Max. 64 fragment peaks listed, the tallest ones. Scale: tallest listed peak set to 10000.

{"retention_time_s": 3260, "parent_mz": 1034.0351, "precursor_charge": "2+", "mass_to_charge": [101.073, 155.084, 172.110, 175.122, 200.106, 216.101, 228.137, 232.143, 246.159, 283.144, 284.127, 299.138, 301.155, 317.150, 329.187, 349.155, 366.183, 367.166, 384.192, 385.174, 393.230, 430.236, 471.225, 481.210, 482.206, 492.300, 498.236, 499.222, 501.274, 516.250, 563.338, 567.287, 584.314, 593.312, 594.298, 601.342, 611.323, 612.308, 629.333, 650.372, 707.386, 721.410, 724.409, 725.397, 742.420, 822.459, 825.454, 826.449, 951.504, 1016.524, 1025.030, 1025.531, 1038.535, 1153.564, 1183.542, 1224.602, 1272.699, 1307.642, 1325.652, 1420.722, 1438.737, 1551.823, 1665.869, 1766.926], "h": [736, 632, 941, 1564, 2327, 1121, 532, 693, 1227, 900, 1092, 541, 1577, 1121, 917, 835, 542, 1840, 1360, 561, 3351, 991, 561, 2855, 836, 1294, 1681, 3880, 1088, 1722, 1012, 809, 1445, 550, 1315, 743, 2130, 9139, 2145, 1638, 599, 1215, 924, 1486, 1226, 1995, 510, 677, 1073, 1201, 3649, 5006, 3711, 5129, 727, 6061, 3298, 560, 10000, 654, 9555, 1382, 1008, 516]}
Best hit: QATTNILTADSETASAVFAR (high, 99%)
Modified residues: none | Molecular formula: C87H143N25O33 | Cleavages seen: 18 of 19 | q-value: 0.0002 | Species: Brochothrix thermosphacta | Order not shown by the fragments: Q1-A2
Assigned peaks: 1325.65 y13+; 1438.74 y14+; 612.31 b6-NH3+; 1224.60 y12+; 1153.56 y11+; 1025.53 prec-NH3++; 499.22 b5-NH3+; 1038.54 y10+; 1025.03 prec-H2O++; 393.23 y3+; 200.11 b2+; 629.33 b6+; 611.32 b6-H2O+; 822.46 y8+; 516.25 b5+; 498.24 b5-H2O+; 650.37 y6+; 301.16 b3+; 175.12 y1+; 725.40 b7-NH3+; 1551.82 y15+; 384.19 b4-H2O+; 492.30 y4+; 246.16 y2+; 742.42 b7+; 721.41 y7+; 216.10 internal TN; 317.15 internal TTN; 284.13 b3-NH3+; 951.50 y9+; 563.34 y5+; 1665.87 y16+; 430.24 internal TTNI; 172.11 a2+; 724.41 b7-H2O+; 329.19 internal TNI; 283.14 b3-H2O+; 601.34 a6+; 101.07 a1+; 826.45 b8-NH3+; 1420.72 y14-H2O+; 385.17 b4-NH3+; 1307.64 y13-H2O+; 299.14 internal TTN-H2O; 228.14 internal NI; 1766.93 y17+; 825.45 b8-H2O+

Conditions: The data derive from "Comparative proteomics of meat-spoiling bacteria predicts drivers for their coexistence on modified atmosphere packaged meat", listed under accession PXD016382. Experimental condition: material: bacterial cells; medium: meat simulation medium; time: exponential growth phase. enzyme=trypsin. Spectra were acquired by HCD fragmentation; the instrument was Q Exactive HF-X.